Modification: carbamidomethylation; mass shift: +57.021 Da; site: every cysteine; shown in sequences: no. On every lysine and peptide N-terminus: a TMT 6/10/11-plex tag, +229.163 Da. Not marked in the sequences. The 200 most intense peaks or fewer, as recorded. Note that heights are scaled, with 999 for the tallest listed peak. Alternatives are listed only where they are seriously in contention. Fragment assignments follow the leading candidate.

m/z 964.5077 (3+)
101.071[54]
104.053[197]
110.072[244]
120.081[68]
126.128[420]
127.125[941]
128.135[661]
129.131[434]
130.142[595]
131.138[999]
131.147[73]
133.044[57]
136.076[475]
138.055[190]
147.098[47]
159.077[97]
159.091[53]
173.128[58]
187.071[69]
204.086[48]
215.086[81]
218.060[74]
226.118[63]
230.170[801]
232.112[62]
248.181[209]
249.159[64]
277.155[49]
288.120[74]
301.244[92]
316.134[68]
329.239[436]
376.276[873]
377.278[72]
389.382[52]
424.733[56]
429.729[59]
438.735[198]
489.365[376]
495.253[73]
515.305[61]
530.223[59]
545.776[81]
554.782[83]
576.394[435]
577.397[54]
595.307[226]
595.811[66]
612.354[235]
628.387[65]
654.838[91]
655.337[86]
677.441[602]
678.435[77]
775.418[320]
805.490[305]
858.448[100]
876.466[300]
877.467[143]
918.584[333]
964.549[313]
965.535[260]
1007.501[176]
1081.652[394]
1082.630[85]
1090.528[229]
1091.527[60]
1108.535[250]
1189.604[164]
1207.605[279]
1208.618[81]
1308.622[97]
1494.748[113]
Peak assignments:
m/z 376.28: y1
m/z 489.37: y2
m/z 576.39: y3
m/z 677.44: y4
m/z 805.49: y5
m/z 918.58: y6
m/z 1081.65: y7
m/z 329.24: b1
m/z 612.35: b4
m/z 775.42: b5
m/z 876.47: b6
m/z 1007.50: b7
m/z 1108.54: b8
m/z 1207.61: b9
m/z 1494.75: b12
m/z 858.45: b6-H2O
m/z 1090.53: b8-H2O
m/z 1189.60: b9-H2O
m/z 301.24: a1
m/z 159.08: int. TG
m/z 187.07: int. GE
m/z 218.06: int. GC
m/z 249.16: int. YL-CO
m/z 277.16: int. YL
m/z 288.12: int. TGE
m/z 101.07: Q immonium
m/z 104.05: M immonium
m/z 133.04: C(cam) immonium
m/z 136.08: Y immonium
m/z 230.17: whole tag
m/z 126.13: reporter
m/z 127.13: reporter
m/z 128.14: reporter
m/z 129.13: reporter
m/z 130.14: reporter
m/z 131.14: reporter
m/z 131.15: reporter
m/z 377.28: y1 isotope
m/z 577.40: y3 isotope
m/z 877.47: b6 isotope
m/z 1091.53: b8-H2O isotope
m/z 1208.62: b9 isotope
Best candidate: VPGEYTMTVTGEGCVYLQTSLK
How sure: 99%
Modified residues: only the fixed ones
Formula: C122[13C]8H209N27[15N]2O40S2
Monoisotopic mass: 2890.4862 Da
Explained intensity: 79%
Cleavages seen: 15 of 21
Source protein: Alpha-2-macroglobulin (A2M, A0ABI7YCN6)
Taxon: Felis catus
Stretches of unproven order: P2-E4, T10-E12, G13-V15

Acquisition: The sample analysed here came from Felis catus. Conditions of this sample: material: serum. Protein digestion was performed with trypsin. The mass spectrometer was Q Exactive.